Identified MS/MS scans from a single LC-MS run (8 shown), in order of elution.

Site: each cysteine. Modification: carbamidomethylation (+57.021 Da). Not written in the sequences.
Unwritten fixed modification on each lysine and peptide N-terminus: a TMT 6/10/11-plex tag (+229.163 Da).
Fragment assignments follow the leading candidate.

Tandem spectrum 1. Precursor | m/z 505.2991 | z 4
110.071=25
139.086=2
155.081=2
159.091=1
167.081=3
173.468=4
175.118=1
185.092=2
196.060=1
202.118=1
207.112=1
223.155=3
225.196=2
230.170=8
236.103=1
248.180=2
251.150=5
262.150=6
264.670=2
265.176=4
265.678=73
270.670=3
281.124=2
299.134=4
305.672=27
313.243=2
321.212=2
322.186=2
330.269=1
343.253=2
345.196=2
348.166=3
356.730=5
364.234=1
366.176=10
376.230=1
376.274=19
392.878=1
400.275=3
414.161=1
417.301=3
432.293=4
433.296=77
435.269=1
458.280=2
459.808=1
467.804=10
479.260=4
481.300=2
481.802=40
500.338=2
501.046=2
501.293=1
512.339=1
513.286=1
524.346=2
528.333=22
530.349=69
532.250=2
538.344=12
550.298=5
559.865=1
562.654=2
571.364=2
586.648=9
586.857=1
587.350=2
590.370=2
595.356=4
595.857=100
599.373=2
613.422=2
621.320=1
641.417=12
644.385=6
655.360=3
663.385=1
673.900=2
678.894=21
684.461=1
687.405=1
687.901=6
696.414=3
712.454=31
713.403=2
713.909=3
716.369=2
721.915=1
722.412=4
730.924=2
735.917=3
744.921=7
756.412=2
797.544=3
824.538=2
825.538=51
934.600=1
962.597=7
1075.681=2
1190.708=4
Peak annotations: b9++ at 595.857 | y2 at 433.296 | y3++ at 265.678 | y3 at 530.349 | b6 at 825.538 | b7++ at 481.802 | b5 at 712.454 | immonium H at 110.071 | b3 at 528.333 | b11-H2O++ at 678.894 | y1 at 376.274 | b4 at 641.417 | b8++ at 538.344 | int(HID) at 366.176 | tag ion at 230.170 | b7 at 962.597 | b12++ at 744.921 | y4 at 644.385 | b11++ at 687.901 | int(LH) at 251.150 | int(LHID) at 479.260 | b9 at 1190.708 | int(PSN) at 299.134 | b12-H2O++ at 735.917 | a6 at 797.544 | b2 at 400.275 | int(LH-CO) at 223.155 | int(PS-H2O) at 167.081 | b1 at 343.253 | int(ALH) at 322.186 | a4 at 613.422 | b8 at 1075.681 | parent-NH3++++ at 501.046 | int(PS) at 185.092 | b9-NH3++ at 587.350 | int(PG) at 155.081 | int(PSN-H2O) at 281.124 | a3 at 500.338 | a7 at 934.600 | y3-H2O at 512.339 | int(IALH) at 435.269 | a5 at 684.461 | parent-NH3++++ iso1 at 501.293 | b9-H2O++ at 586.857 | int(DPSN) at 414.161 | int(LHI) at 364.234
Suggested sequence: LGQIALHIDPSNPGK (confident, 99%)
Chemical formula: C85[13C]8H154N22[15N]2O25 | Precursor error: -2.6 ppm | Bond coverage: 13 of 14 | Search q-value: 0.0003

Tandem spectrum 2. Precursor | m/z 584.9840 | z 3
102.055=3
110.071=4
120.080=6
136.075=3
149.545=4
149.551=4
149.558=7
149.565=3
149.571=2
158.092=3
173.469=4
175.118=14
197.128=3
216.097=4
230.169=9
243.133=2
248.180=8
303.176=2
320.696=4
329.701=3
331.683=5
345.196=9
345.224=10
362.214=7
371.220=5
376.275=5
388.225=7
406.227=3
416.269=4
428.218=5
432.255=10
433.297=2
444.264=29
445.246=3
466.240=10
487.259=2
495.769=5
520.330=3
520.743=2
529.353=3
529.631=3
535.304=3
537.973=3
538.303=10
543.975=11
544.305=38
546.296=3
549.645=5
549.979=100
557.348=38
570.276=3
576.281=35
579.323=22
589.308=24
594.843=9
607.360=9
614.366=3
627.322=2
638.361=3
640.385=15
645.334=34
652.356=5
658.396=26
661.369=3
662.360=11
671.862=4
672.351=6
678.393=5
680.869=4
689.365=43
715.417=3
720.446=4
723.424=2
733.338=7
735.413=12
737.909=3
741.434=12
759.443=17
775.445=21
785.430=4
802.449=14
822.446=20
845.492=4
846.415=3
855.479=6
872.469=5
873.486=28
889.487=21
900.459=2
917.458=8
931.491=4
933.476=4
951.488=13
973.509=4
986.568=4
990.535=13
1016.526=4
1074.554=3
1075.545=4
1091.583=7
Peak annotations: b5 at 689.365 | b4 at 576.281 | y4 at 579.323 | y7 at 822.446 | y1 at 175.118 | b6 at 802.449 | y8 at 951.488 | y6 at 735.413 | y3 at 466.240 | tag ion at 230.169 | y5 at 678.393 | y8-H2O at 933.476 | b9 at 1075.545 | b7 at 931.491 | y1-NH3 at 158.092 | immonium Y at 136.075 | y5-NH3 at 661.369 | immonium E at 102.055 | y2 at 303.176
Suggested sequence: SSGDLLESGVLYQR (confident, 99%)
Chemical formula: C73[13C]4H126N19[15N]O26 | Precursor error: +2.6 ppm | Bond coverage: 10 of 13 | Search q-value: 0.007

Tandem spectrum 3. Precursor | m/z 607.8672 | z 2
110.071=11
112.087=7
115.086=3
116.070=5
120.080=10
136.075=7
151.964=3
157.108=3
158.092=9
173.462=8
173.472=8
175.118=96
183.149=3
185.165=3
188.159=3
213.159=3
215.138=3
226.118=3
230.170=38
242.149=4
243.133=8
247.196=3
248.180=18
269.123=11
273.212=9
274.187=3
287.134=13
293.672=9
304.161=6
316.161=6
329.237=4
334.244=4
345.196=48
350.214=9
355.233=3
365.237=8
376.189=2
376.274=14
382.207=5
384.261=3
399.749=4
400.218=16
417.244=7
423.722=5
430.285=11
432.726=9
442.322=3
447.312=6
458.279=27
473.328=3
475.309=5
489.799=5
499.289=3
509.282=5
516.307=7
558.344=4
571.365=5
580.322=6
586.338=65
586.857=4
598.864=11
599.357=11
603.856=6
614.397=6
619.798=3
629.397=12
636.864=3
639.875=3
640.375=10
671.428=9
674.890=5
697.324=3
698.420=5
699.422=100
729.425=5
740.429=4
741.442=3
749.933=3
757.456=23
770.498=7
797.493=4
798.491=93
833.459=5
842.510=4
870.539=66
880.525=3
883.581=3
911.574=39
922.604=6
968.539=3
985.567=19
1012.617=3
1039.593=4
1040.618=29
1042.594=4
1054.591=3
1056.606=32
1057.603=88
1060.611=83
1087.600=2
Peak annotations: b4 at 699.422 | y1 at 175.118 | b5 at 798.491 | y7 at 870.539 | b3 at 586.338 | b1 at 345.196 | b6 at 911.574 | tag ion at 230.170 | b7 at 1040.618 | b2 at 458.279 | y6 at 757.456 | y3-NH3 at 400.218 | y2-NH3 at 287.134 | y5 at 629.397 | parent-NH3++ at 599.357 | a2 at 430.285 | parent-H2O++ at 598.864 | a4 at 671.428 | y1-NH3 at 158.092 | int(LE) at 243.133 | a5 at 770.498 | immonium R-NH3 at 112.087 | y4 at 516.307 | y3 at 417.244 | y2 at 304.161 | a3 at 558.344 | int(IQ) at 242.149 | y6-NH3 at 740.429 | y1-H2O at 157.108 | int(IQL) at 355.233 | int(LE-CO) at 215.138 | int(LV-CO) at 185.165 | a6 at 883.581 | int(LV) at 213.159 | y4-NH3 at 499.289 | a7 at 1012.617
Suggested sequence: DIQLVLER (confident, 99%)
Chemical formula: C51[13C]4H96N13[15N]O16 | Precursor error: -2.9 ppm | Bond coverage: 7 of 7 | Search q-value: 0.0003

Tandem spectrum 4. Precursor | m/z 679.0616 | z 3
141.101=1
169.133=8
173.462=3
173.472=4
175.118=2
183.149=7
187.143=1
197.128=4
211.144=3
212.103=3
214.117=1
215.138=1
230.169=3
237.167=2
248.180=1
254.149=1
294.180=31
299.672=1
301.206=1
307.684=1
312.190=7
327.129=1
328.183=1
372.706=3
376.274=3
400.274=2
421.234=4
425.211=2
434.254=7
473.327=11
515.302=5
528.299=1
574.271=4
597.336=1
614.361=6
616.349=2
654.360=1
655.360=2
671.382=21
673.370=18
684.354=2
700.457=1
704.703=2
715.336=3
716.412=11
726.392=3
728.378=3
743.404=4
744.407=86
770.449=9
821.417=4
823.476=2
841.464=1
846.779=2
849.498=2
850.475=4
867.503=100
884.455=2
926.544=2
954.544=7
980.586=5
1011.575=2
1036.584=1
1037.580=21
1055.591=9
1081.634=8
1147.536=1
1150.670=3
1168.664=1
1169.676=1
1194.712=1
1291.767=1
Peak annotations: y9 at 867.503 | b6 at 744.407 | int(PIT-H2O) at 294.180 | y7 at 671.382 | b9-H2O at 1037.580 | b5 at 673.370 | a6 at 716.412 | b9 at 1055.591 | y8 at 770.449 | int(PV-CO) at 169.133 | y11 at 1081.634 | int(PI-CO) at 183.149 | y9++ at 434.254 | b8 at 954.544 | int(PIT) at 312.190 | y6 at 614.361 | y10 at 980.586 | b3 at 515.302 | y9-NH3 at 850.475 | int(PV) at 197.128 | int(PI) at 211.144 | b10-H2O at 1150.670 | tag ion at 230.169 | b6-H2O at 726.392 | y9-H2O at 849.498 | b4 at 616.349 | b2 at 400.274 | y1 at 175.118 | b5-H2O at 655.360 | a8 at 926.544 | b7 at 841.464 | int(IT) at 215.138 | int(IT-CO) at 187.143 | b10 iso1 at 1169.676 | y12 at 1194.712 | y6-NH3 at 597.336 | int(PVG) at 254.149 | b10 at 1168.664 | y7-NH3 at 654.360 | y6++ at 307.684 | b1 at 301.206 | y13 at 1291.767
Suggested sequence: AVDTGAPITIPVGPATLGR (confident, 99%)
Chemical formula: C88[13C]4H156N23[15N]O27 | Precursor error: -2.3 ppm | Bond coverage: 14 of 18 | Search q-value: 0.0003

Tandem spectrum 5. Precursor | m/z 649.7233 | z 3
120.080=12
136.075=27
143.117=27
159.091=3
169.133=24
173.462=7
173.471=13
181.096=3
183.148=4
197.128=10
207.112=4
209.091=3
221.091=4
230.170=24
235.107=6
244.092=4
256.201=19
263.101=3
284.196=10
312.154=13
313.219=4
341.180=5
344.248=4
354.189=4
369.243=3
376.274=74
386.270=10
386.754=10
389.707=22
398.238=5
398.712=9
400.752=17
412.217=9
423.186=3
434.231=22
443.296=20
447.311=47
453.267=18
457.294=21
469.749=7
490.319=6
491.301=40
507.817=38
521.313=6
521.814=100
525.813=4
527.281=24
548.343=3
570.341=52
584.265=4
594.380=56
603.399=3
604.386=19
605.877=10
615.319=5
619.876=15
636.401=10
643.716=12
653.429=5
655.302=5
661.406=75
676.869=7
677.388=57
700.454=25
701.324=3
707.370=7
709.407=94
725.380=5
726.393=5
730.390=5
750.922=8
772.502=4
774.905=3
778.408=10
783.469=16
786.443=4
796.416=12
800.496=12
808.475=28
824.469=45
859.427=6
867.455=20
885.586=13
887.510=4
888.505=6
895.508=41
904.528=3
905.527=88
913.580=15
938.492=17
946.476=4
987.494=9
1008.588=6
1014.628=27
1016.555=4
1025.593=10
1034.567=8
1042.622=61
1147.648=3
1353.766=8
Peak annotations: b7++ at 521.814 | y4 at 709.407 | y6 at 905.527 | y1 at 376.274 | b7 at 1042.622 | b10++ at 677.388 | y3 at 594.380 | b8++ at 570.341 | y2 at 447.311 | y5 at 808.475 | a7 at 1014.628 | int(PV-CO) at 169.133 | tag ion at 230.170 | b6++ at 457.294 | y6++ at 453.267 | b5++ at 400.752 | b5-NH3 at 783.469 | b9++ at 619.876 | b6 at 913.580 | a6 at 885.586 | int(PVD) at 312.154 | immonium F at 120.080 | parent-H2O+++ at 643.716 | b5 at 800.496 | int(PV) at 197.128 | b7-NH3 at 1025.593 | b1 at 386.270 | b4-NH3 at 636.401 | y7 at 1034.567 | b10 at 1353.766 | b11++ at 750.922 | int(DF-CO) at 235.107 | y6-NH3 at 888.505 | b4 at 653.429 | y6-H2O at 887.510 | a5 at 772.502 | b12++ at 786.443 | y7-H2O at 1016.555 | y8 at 1147.648 | int(DF) at 263.101
Suggested sequence: RPGLFLEPVDFAK (fairly confident, 90%)
Chemical formula: C87[13C]8H149N19[15N]2O22 | Precursor error: +4.4 ppm | Bond coverage: 10 of 12 | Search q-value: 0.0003

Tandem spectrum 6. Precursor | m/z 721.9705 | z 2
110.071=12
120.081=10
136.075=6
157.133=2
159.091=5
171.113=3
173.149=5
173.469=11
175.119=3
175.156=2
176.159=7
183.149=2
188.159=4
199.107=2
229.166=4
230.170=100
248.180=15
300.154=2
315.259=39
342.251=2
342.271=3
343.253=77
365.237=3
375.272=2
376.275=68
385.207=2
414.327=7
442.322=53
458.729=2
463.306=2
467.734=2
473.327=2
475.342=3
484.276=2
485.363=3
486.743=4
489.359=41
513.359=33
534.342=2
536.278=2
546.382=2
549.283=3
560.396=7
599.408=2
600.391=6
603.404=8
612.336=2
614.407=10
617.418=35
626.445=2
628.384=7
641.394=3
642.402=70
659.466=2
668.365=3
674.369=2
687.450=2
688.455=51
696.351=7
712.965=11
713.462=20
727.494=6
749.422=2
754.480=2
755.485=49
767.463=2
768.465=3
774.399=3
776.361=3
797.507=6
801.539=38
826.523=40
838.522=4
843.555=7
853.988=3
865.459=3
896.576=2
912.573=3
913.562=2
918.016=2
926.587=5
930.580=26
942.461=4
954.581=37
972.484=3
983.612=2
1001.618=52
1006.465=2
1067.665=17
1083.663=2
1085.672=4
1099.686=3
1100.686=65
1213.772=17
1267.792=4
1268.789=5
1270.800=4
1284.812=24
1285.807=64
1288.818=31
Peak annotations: tag ion at 230.170 | b1 at 343.253 | b4 at 642.402 | y1 at 376.275 | y8 at 1100.686 | b2 at 442.322 | y7 at 1001.618 | y4 at 688.455 | b5 at 755.485 | y2 at 489.359 | b6 at 826.523 | a1 at 315.259 | y5 at 801.539 | b7 at 954.581 | y3 at 617.418 | b3 at 513.359 | y6 at 930.580 | parent-NH3++ at 713.462 | b8 at 1067.665 | parent-H2O++ at 712.965 | a4 at 614.407 | a2 at 414.327 | y3-NH3 at 600.391 | a5 at 727.494 | a7 at 926.587 | a3 at 485.363 | int(VA) at 171.113 | y6-H2O at 912.573 | y6-NH3 at 913.562 | int(VAE) at 300.154 | y3-H2O at 599.408 | int(AELA) at 385.207 | y7-H2O at 983.612 | y8-NH3 at 1083.663
Suggested sequence: IVAELAQLK (confident, 99%)
Chemical formula: C61[13C]8H121N13[15N]2O17 | Precursor error: -0.7 ppm | Bond coverage: 8 of 8 | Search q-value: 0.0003

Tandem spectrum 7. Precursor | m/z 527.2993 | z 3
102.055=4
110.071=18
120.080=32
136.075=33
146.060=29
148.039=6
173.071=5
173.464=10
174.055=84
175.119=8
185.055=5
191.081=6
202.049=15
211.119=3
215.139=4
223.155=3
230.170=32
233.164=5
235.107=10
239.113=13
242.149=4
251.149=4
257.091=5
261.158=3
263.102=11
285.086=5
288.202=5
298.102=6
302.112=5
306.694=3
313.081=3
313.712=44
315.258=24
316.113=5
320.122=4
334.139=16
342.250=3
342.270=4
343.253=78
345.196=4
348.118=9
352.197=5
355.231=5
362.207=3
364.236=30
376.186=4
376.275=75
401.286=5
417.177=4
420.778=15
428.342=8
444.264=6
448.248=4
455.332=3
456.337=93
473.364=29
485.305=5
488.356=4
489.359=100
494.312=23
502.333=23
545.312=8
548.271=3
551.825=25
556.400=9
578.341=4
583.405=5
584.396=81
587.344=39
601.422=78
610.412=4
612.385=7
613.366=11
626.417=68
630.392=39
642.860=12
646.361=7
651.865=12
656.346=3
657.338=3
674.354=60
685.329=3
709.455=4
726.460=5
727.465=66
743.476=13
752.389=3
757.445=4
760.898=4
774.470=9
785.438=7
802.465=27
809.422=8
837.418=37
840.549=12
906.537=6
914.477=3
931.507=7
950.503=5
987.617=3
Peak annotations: b4 at 674.354 | y5 at 630.392 | b5 at 837.418 | immonium Y at 136.075 | tag ion at 230.170 | y4 at 502.333 | y6 at 743.476 | y5-NH3 at 613.366 | b3 at 545.312 | y1 at 175.119 | a5 at 809.422 | y5-H2O at 612.385 | a4 at 646.361 | b2 at 444.264 | y7 at 906.537 | b6 at 950.503 | y3 at 401.286 | y2 at 288.202 | y4-NH3 at 485.305 | b1 at 345.196 | immonium E at 102.055 | b4-H2O at 656.346 | y5-H2O++ at 306.694
Suggested sequence: DVTEYLQTLLR (confident, 99%)
Chemical formula: C68[13C]4H119N16[15N]O22 | Precursor error: -3.8 ppm | Bond coverage: 10 of 10 | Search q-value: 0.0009

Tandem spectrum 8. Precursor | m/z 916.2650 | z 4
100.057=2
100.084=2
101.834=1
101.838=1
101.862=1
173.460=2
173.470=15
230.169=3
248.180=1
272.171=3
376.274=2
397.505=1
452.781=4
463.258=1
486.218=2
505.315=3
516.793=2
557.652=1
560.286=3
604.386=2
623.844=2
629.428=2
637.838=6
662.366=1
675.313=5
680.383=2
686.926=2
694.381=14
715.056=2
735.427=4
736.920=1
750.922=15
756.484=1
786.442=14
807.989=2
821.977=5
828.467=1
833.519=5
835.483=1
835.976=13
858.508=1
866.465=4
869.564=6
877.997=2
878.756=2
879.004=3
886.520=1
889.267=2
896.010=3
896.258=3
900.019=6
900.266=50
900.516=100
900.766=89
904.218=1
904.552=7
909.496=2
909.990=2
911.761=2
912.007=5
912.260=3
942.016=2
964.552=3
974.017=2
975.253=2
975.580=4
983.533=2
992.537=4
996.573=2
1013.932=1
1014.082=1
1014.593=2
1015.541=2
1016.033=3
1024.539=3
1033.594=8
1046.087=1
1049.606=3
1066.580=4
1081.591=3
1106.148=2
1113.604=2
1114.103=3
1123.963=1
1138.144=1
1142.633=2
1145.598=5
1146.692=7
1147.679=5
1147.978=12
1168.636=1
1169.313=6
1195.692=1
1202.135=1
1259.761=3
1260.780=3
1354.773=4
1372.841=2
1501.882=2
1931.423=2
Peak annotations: parent-CH4SO++++ iso1 at 900.516 | parent-CH4SO++++ iso2 at 900.766 | parent-CH4SO++++ at 900.266 | b10++ at 750.922 | b11++ at 786.442 | b9++ at 694.381 | b12++ at 835.976 | y7 at 1033.594 | y6 at 904.552 | y8 at 1146.692 | b8++ at 637.838 | y5 at 833.519 | b5 at 675.313 | parent-NH3++++ at 912.007 | b17++ at 1145.598 | y6++ at 452.781 | parent-NH3++++ iso1 at 912.260 | b15++ at 1024.539 | b4 at 560.286 | y9 at 1259.761 | b15-NH3++ at 1016.033 | y2 at 272.171 | tag ion at 230.169 | parent-H2O++++ at 911.761 | y11 at 1501.882 | b13++ iso1 at 909.990 | b6-NH3 at 1015.541 | y10++ at 686.926 | b13++ at 909.496 | y10 at 1372.841 | y3 at 629.428 | b6++ at 516.793 | y18-CH4SO++ at 1106.148 | b14++ at 974.017 | y12++ at 807.989 | y16-CH4SO++ at 1014.082 | y13++ at 858.508 | y18++ at 1138.144 | b18++ at 1202.135 | y16++ at 1046.087
Suggested sequence: GASDDKNQLIAVM(ox)ETIELLLEAGFKPR (confident, 99%)
Chemical formula: C154[13C]12H276N37[15N]3O49S | Precursor error: -1.6 ppm | Bond coverage: 20 of 26 | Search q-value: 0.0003

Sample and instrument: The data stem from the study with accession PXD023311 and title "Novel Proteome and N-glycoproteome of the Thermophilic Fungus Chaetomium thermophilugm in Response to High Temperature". Species sampled: Thermochaetoides thermophila. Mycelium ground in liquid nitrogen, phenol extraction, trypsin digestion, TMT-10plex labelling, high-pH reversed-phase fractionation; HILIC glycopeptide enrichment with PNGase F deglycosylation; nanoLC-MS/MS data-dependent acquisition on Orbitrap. The sample: strain: CGMCC 3.17990; material: mycelium; medium: CCM medium; time: 3 days growth; temperature: 30, 50 and 55 °C mixed in one TMT set; fraction: 17. Proteins were subjected to digestion with trypsin. Fragmentation was carried out by HCD, with Q Exactive Plus as the instrument.